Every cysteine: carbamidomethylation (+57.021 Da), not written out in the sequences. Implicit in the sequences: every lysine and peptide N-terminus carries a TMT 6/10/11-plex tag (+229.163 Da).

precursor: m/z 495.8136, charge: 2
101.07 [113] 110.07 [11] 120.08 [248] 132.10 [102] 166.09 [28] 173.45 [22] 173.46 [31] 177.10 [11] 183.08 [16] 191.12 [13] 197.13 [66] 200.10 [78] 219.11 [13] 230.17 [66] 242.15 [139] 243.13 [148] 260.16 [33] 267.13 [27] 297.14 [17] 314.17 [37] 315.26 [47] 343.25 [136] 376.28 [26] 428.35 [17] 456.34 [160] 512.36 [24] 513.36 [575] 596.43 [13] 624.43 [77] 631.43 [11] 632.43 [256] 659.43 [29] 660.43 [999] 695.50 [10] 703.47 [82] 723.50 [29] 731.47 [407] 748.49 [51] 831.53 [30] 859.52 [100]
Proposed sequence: LIGFAQL
Posterior probability: 99%
Not ruled out: none close
Mods: only the fixed ones; Monoisotopic mass: 989.6113 Da; Error: +1.4 ppm; Matched intensity: 88%; Bond coverage: 6 of 6; Stretches of unproven order: none
Peak labels:
m/z 101.07: imm. Q
m/z 120.08: imm. F
m/z 132.10: y1
m/z 191.12: internal-FA-CO
m/z 200.10: internal-AQ
m/z 219.11: internal-FA
m/z 230.17: cleaved tag
m/z 242.15: y2-H2O
m/z 243.13: y2-NH3
m/z 260.16: y2
m/z 314.17: y3-NH3
m/z 315.26: a1
m/z 343.25: b1
m/z 428.35: a2
m/z 456.34: b2
m/z 513.36: b3
m/z 632.43: a4
m/z 660.43: b4
m/z 703.47: a5
m/z 731.47: b5
m/z 831.53: a6
m/z 859.52: b6

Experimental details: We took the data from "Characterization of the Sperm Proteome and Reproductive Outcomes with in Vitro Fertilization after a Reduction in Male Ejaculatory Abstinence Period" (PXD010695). Sampled organism(s): Homo sapiens. Experimental condition: material: sperm from semen; clinical group: normal. Protease used: trypsin. Instrument: Orbitrap Fusion (fragmentation by HCD).